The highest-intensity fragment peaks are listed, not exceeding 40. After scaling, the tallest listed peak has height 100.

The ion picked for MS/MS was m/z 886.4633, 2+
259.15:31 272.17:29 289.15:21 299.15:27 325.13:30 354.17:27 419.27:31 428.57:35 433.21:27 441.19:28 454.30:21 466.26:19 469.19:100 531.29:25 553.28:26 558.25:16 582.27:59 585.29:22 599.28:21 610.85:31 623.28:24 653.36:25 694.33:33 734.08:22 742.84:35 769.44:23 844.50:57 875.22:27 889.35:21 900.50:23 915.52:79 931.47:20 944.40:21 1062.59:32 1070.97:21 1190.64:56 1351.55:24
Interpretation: [Gln->pyro-Glu]-QDELLQFAQNAITGLK
Match confidence: probable
Mods: cyclisation to pyroglutamate on the N-terminus
Calculated mass: 1770.9152 Da
Precursor mass error: -1.8 ppm
Explained intensity: 30%
Assignments: 915.52 y9 | 1062.59 y10 | 1190.64 y11 | 469.19 b4 | 582.27 b5 | 441.19 a4

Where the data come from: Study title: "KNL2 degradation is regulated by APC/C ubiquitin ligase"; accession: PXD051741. Sample from Arabidopsis thaliana. Conditions of this sample: extract: IgG bead affinity purification, in-gel tryptic digest. Proteins were digested with trypsin. Analysis was carried out on maXis.